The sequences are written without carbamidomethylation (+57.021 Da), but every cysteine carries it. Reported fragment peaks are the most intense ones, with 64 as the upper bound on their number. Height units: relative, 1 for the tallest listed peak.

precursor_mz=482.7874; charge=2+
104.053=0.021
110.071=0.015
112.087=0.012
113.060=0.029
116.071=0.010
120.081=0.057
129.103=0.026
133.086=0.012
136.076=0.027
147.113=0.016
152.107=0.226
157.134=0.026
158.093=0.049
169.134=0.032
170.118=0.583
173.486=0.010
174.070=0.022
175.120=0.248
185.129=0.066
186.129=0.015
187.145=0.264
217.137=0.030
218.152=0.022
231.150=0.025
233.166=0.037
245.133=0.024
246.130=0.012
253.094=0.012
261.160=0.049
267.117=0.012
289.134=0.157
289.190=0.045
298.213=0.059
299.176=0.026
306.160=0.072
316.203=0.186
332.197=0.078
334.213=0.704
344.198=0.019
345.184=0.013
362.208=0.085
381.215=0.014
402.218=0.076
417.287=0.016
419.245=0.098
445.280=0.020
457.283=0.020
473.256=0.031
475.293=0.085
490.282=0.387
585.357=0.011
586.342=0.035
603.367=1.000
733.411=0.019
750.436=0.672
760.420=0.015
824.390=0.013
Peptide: K(+86.04)FLALMR
Est. probability: 90%
Modified residues: hydroxyisobutyrylation on K1
Elemental formula: C45H77N11O10S
Calculated mass: 963.5576 Da
Precursor error: +2.8 ppm
Explained intensity: 76%
Backbone bonds with an ion: 6 of 6
Protein match: Vesicle-fusing ATPase (Nsf, P46460)
Organism: Mus musculus
Measured neutral mass: 963.560 Da
Stretches of unproven order: none
Matched peaks:
ion	m/z
immonium M	104.053
immonium R-NH3	112.087
immonium F	120.081
internal LA-CO	157.134
y1-NH3	158.093
y1	175.120
internal LA	185.129
a1	187.145
internal LM-CO	217.137
internal FL-CO	233.166
internal LM	245.133
internal FL	261.160
y2-NH3	289.134
internal LAL	298.213
y2	306.160
internal FLA	332.197
a2	334.213
b2-H2O	344.198
b2-NH3	345.184
b2	362.208
y3-NH3	402.218
y3	419.245
internal FLAL	445.280
b3-H2O	457.283
y4-NH3	473.256
b3	475.293
y4	490.282
y5-NH3	586.342
y5	603.367
y6-NH3	733.411
y6	750.436

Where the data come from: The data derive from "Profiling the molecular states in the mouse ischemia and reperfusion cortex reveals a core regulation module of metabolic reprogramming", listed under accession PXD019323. Species sampled: Mus musculus. Brain tissue lysed in 8 M urea, reduced, alkylated, trypsin digested; lactylpeptides enriched with pan anti-lactyllysine antibody beads; nanoLC (EASY-nLC 1000, 15 cm C18) on Q Exactive Plus, DDA top 12. Protein digestion was performed with trypsin. Acquisition details: instrument Q Exactive Plus, fragmentation HCD.